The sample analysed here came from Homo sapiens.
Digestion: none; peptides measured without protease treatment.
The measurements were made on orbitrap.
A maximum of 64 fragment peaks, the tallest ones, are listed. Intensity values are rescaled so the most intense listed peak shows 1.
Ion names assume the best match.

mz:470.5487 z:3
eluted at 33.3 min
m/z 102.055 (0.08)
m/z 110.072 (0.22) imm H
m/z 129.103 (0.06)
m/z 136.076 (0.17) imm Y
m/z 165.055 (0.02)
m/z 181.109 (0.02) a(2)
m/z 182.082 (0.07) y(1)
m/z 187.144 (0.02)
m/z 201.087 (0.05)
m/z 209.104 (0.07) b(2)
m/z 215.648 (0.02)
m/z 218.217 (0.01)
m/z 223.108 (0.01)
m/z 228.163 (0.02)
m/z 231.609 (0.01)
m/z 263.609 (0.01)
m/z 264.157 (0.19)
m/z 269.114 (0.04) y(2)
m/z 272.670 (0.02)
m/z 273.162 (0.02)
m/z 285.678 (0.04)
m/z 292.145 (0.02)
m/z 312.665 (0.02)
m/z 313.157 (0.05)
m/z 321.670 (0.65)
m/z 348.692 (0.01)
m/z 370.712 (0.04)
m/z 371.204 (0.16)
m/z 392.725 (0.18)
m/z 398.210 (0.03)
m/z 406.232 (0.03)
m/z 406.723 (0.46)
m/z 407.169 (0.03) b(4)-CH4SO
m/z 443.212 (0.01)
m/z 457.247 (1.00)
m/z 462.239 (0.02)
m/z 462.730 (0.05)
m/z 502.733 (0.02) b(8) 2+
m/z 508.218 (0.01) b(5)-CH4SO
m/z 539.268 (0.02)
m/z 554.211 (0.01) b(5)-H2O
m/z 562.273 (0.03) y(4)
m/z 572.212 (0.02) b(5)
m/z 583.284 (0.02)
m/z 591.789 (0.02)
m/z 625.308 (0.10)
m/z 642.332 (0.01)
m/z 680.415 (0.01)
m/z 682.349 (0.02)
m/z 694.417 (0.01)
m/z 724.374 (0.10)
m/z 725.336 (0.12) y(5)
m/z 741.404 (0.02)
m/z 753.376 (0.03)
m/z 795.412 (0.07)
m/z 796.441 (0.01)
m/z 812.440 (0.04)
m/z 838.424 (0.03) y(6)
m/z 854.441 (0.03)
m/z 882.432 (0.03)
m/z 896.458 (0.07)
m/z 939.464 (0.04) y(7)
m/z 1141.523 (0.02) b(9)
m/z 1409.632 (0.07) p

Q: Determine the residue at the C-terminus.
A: Tyrosine, written Y.

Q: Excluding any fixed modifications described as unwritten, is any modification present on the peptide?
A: Yes, specifically oxidation on M3.

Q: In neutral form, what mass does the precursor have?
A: The m/z less the proton mass (1.00728), all multiplied by 3, is 1408.624 Da.

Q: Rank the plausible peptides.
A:
1. HAM[+15.9949]DTLYRHSY	almost certain